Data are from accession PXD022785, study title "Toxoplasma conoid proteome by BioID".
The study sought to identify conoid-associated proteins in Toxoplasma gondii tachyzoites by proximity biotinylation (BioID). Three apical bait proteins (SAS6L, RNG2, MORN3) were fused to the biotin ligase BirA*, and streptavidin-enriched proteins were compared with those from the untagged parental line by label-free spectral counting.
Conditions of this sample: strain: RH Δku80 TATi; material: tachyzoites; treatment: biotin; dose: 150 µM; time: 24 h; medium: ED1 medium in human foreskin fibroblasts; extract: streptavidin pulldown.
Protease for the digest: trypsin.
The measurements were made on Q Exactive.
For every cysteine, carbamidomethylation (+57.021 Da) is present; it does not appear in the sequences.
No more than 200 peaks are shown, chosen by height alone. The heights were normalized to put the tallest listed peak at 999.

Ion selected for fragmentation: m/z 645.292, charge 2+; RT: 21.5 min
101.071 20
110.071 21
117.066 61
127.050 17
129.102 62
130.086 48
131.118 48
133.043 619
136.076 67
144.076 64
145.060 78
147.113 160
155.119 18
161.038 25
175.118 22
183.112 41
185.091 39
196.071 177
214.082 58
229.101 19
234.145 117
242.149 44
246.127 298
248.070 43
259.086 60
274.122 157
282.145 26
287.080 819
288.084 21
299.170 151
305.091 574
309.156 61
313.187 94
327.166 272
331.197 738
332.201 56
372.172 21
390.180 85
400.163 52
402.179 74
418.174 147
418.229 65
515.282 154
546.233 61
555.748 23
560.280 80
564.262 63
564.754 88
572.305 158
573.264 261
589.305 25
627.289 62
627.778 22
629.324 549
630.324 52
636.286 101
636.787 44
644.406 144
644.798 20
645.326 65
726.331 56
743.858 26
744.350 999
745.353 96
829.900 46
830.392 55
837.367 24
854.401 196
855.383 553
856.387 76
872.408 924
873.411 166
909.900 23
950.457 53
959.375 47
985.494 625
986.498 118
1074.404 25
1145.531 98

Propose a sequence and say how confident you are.
* GSCLQDGGPSPSK [confident, 99%]

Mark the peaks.
immonium Q 101.071
a2+ 117.066
b2-H2O+ 127.050
y1-H2O+ 129.102
y1-NH3+ 130.086
immonium C(cam) 133.043
b2+ 145.060
y1+ 147.113
internal PS 185.091
y2+ 234.145
internal LQ 242.149
internal CL-CO 246.127
internal SC 248.070
internal CL 274.122
internal PSP 282.145
b3-H2O+ 287.080
b3-H2O+ M+1 288.084
b3+ 305.091
y3-H2O+ 313.187
y3+ 331.197
y3+ M+1 332.201
a4+ 390.180
b4-H2O+ 400.163
internal CLQ 402.179
b4+ 418.174
y4+ 418.229
y5+ 515.282
b5+ 546.233
y11-H2O++ 564.262
y11-NH3++ 564.754
y6+ 572.305
y11++ 573.264
y7+ 629.324
y7+ M+1 630.324
parent-H2O++ 636.286
parent-H2O++ M+1 636.787
y8+ 744.350
y8+ M+1 745.353
y9-H2O+ 854.401
y9-NH3+ 855.383
y9-NH3+ M+1 856.387
y9+ 872.408
y9+ M+1 873.411
y10+ 985.494
y10+ M+1 986.498
y11+ 1145.531

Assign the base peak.
The ion observed at m/z 744.350 is y8+. It represents the last 8 residues (DGGPSPSK), charge 1+.

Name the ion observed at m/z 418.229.
mz=418.229; ion=y4+; description=the last 4 residues (SPSK), charge 1+

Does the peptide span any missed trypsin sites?
No missed cleavages.